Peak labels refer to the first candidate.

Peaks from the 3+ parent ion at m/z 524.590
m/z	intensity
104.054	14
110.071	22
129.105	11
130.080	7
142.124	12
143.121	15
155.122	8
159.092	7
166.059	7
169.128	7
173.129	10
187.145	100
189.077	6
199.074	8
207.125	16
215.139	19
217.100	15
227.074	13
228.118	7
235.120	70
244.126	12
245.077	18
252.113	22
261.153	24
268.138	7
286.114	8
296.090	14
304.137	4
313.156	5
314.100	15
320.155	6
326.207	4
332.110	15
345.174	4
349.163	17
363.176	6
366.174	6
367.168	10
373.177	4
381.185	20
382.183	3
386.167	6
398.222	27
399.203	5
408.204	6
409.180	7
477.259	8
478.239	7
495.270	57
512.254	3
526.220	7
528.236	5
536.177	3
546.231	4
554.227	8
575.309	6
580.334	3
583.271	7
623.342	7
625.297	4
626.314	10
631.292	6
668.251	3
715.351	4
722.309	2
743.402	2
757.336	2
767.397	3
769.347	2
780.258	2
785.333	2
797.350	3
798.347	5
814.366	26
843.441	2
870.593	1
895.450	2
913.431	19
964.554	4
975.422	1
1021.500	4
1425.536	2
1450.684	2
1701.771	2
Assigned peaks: 261.153 y2, 398.222 y3, 495.270 y4, 626.314 y5, 757.336 y6, 814.366 y7, 913.431 y8, 215.139 b2, 546.231 b5, 244.126 y2-NH3, 381.185 y3-NH3, 477.259 y4-H2O, 478.239 y4-NH3, 797.350 y7-NH3, 528.236 b5-H2O, 187.145 a2, 245.077 int ED, 349.163 int PHN, 104.054 immonium M, 110.071 immonium H
Peptide call: TIEDSIVGMMPHNK 0.99
Modifications: none
Elemental formula: C66H110N18O22S2
Theoretical neutral mass: 1570.7483 Da
Cleavages seen: 9 of 13
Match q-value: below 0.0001
From protein: Large ribosomal subunit protein uL13 (rplM, Q8NST6)
Protein positions: 100-113
Neutral mass: 1570.748 Da

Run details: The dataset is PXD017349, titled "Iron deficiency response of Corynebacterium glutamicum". The sample is from Corynebacterium glutamicum ATCC 13032. Sample details: strain: ATCC 13032; genotype: wild type; material: cells; medium: glucose minimal medium; time: late exponential phase; treatment: regular iron; dose: 36 µM iron. Digestion of the proteins employed trypsin. Measured on TripleTOF 6600.